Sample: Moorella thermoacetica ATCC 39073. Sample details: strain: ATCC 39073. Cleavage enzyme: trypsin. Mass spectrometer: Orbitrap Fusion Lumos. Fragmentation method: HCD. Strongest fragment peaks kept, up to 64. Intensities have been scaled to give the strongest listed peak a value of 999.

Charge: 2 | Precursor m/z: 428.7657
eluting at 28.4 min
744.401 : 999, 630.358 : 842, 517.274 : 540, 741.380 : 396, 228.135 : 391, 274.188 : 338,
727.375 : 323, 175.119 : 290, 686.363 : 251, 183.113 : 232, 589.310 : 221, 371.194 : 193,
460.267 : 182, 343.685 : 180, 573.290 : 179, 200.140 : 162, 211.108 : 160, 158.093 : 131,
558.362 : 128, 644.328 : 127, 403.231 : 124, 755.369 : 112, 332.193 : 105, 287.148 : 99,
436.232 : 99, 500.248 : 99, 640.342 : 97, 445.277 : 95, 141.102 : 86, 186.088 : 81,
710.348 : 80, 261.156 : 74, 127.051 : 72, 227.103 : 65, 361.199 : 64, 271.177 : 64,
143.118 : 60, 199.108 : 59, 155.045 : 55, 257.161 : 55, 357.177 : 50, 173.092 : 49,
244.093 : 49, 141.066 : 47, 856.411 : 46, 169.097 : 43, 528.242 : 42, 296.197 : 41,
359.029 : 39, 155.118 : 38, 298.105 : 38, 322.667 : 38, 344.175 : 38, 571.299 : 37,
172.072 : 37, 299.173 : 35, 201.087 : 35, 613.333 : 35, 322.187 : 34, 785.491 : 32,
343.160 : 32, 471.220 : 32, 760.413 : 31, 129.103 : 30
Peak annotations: 129.103 -> y1-H2O | 158.093 -> a3 | 186.088 -> b3 | 261.156 -> y3 | 271.177 -> a4 | 299.173 -> b4 | 332.193 -> y4 | 445.277 -> y5 | 558.362 -> y6 | 785.491 -> y9
Candidate peptides:
1. AGGIILAGGK (90%)
Molecular formula: C38H69N11O11
Calculated mass: 855.5178 Da
Precursor error: -1.1 ppm
Share of listed intensity explained: 9%
Bonds covered: 6 of 9
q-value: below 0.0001
Further peaks fit a co-eluting peptide: ININEVR, charge 2, m/z 429.25; its peaks: 175.119 -> y1 | 228.135 -> b2 | 274.188 -> y2 | 403.231 -> y3 | 517.274 -> y4 | 630.358 -> y5 | 744.401 -> y6